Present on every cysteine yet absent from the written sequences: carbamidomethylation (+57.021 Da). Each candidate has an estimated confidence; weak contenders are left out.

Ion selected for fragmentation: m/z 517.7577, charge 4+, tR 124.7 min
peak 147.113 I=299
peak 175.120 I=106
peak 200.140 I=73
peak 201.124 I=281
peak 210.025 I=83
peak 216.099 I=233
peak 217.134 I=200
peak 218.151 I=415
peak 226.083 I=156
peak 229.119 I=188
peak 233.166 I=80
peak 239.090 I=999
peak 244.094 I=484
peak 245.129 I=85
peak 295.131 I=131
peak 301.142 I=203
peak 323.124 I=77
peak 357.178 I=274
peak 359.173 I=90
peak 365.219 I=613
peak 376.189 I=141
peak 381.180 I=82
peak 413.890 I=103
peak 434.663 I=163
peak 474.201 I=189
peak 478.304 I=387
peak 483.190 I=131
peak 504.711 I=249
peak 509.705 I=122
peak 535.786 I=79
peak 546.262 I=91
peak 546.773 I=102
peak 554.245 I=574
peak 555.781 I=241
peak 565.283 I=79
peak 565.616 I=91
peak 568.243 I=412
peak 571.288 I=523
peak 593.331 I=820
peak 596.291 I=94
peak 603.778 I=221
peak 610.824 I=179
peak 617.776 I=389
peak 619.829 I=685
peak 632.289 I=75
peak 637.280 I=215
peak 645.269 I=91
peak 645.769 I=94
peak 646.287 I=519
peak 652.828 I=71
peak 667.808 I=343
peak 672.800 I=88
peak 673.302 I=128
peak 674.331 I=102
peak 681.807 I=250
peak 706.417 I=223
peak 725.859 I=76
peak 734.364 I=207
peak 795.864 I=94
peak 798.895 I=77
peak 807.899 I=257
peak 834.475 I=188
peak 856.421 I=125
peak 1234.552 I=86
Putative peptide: none found
Precursor neutral mass: 2067.002 Da

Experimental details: Proteolysis was carried out with trypsin. Instrument of acquisition: Q Exactive.